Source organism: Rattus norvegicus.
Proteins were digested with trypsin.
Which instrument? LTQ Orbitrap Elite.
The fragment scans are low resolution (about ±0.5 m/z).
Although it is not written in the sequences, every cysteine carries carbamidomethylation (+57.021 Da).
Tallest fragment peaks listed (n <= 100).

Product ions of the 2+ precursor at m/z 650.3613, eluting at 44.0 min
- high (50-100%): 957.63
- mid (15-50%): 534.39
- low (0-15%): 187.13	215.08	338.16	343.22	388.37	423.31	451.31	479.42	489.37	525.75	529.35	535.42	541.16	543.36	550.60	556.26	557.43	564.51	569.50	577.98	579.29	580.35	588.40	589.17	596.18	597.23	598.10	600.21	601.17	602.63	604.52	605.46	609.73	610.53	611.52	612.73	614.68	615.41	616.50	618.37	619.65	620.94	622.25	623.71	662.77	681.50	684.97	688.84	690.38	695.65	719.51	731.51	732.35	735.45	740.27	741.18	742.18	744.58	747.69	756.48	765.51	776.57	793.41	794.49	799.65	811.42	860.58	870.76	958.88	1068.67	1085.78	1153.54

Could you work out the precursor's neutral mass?
1298.708 Da. Working: subtract the proton mass 1.00728 from the m/z, then multiply by 2.

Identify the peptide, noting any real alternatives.
TLQPELETLQK (prob. 0.99)

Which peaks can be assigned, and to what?
y8 (957.63); y9-18^2+ (534.39); y5 (618.37); y9^2+ (543.36); y4 (489.37); y9 (1085.78); b3 (343.22); y6 (731.51); y8^2+ (479.42); y7 (860.58); b2 (215.08); y9-17 (1068.67); a2 (187.13); b7 (811.42); b4-17 (423.31); y6 13C (732.35)

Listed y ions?
y4, y5, y6, y7, y8 and y9.

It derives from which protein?
Golgin B1 (Golgb1, G3V6A8), residues 1367 to 1377.